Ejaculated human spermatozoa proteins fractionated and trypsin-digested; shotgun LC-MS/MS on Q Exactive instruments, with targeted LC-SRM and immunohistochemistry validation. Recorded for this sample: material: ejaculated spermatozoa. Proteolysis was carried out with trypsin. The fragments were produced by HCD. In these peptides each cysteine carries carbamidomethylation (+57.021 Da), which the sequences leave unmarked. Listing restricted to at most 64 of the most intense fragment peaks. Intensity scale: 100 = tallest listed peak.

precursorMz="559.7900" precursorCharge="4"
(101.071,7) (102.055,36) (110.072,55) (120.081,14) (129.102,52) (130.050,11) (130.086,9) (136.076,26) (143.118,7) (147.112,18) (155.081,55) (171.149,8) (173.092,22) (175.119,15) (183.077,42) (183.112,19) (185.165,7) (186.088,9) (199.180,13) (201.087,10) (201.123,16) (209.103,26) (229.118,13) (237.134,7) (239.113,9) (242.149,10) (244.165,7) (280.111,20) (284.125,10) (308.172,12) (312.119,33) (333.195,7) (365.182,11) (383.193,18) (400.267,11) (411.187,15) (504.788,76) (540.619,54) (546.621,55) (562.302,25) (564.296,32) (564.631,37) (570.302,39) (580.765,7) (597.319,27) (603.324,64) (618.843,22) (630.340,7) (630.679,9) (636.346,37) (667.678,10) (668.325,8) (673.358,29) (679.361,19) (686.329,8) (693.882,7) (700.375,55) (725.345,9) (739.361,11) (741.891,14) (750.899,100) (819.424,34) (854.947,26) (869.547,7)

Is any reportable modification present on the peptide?
The answer is no.

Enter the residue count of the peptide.
It has 19 residues.

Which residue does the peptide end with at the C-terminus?
Arginine, R.

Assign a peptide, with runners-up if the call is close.
EAEVVAHTYLDSHRVEKPR - 0.99

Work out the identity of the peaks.
750.899: y12^2+ | 504.788: y8^2+ | 603.324: y15^3+ | 546.621: y13^3+ | 110.072: imm. H | 700.375: y11^2+ | 183.077: b2-H2O | 570.302: y14^3+ | 636.346: y16^3+ | 102.055: a1 | 819.424: y13^2+ | 312.119: b3-H2O | 209.103: internal AH | 136.076: imm. Y | 854.947: y14^2+ | 562.302: y9^2+ | 618.843: y10^2+ | 173.092: a2 | 679.361: y17^3+ | 201.123: internal EV-CO | 411.187: b4-H2O | 175.119: y1 | 741.891: y12-H2O^2+ | 229.118: internal EV | 308.172: internal VAH | 400.267: y3 | 201.087: b2 | 239.113: internal HT